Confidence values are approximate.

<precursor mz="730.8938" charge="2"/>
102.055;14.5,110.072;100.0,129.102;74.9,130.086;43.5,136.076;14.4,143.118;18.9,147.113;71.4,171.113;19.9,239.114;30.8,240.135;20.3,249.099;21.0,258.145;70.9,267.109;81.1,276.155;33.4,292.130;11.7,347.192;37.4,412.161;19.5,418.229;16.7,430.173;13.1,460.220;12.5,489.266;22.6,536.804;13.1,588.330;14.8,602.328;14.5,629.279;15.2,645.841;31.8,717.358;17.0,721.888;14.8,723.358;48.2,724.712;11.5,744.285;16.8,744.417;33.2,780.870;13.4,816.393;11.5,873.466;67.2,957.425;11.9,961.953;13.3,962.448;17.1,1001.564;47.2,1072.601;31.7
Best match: GLSMAKEGVVAAAEK
Chance of being right: 0.99
Monoisotopic mass: 1459.7705 Da | Share of listed intensity explained: 54% | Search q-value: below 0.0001 | Protein: Beta-synuclein (Sncb, Q91ZZ3) | Location: 7-21 | Measured neutral mass: 1459.773 Da | Order not fixed by the main ion series: G1-L2, K6-E7, G8-V9
Fragment annotation: 129.102 -> y1-H2O, 147.113 -> y1, 258.145 -> b3, 1001.564 -> y10, 130.086 -> y1-NH3, 347.192 -> y3, 276.155 -> y2, 645.841 -> y13 2+, 1072.601 -> y11, 489.266 -> y5, 240.135 -> b3-H2O, 171.113 -> b2, 143.118 -> a2, 717.358 -> b7, 418.229 -> y4, 588.330 -> y6, 721.888 -> precursor-H2O 2+, 602.328 -> y12 2+, 102.055 -> immonium E, 536.804 -> y11 2+, 460.220 -> b5

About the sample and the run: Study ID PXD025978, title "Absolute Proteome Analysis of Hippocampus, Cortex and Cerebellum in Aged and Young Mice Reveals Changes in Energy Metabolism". The sample comes from Mus musculus. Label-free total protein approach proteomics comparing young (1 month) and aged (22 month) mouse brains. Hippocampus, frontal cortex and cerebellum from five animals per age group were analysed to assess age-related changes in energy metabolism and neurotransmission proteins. Conditions of this sample: strain: C57BL/10J; extract: SDS lysate, MED FASP LysC and trypsin digest. Protein cleavage by trypsin. The fragmentation method was HCD, and the measurements were made on Q Exactive HF.